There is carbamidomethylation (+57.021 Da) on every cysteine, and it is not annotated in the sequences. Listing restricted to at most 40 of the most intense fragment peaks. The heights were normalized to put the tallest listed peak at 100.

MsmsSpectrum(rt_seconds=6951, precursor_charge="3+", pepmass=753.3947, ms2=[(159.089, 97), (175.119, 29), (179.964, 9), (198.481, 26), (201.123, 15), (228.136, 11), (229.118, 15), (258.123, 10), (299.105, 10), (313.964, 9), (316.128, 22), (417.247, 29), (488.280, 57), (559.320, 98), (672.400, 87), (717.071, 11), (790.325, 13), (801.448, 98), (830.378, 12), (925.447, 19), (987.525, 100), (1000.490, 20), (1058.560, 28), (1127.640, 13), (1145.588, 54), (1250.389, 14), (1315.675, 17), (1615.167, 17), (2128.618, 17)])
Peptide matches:
1. EVVQGWMLGLSAWELAALER (99%)
Mods: none; Elemental formula: C103H160N26O29S; Monoisotopic mass: 2257.1565 Da; Precursor error: +2.5 ppm; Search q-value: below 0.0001; Source protein: F1-ATP synthase assembly protein (SMACR_01354, A0A8S8ZXD7); Measured neutral mass: 2257.162 Da; Order taken from the database: E1-V2, V3-M7, L18-E19
Assignments: 175.119 y1; 417.247 y3; 488.280 y4; 559.320 y5; 672.400 y6; 801.448 y7; 987.525 y8; 1058.560 y9; 1145.588 y10; 1315.675 y12; 229.118 b2; 830.378 b7; 1000.490 b9; 925.447 b8-H2O; 201.123 a2; 258.123 int(AW); 316.128 int(WE); 159.089 imm W

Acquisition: The analysed material came from Sordaria macrospora. The proteins were cleaved with trypsin.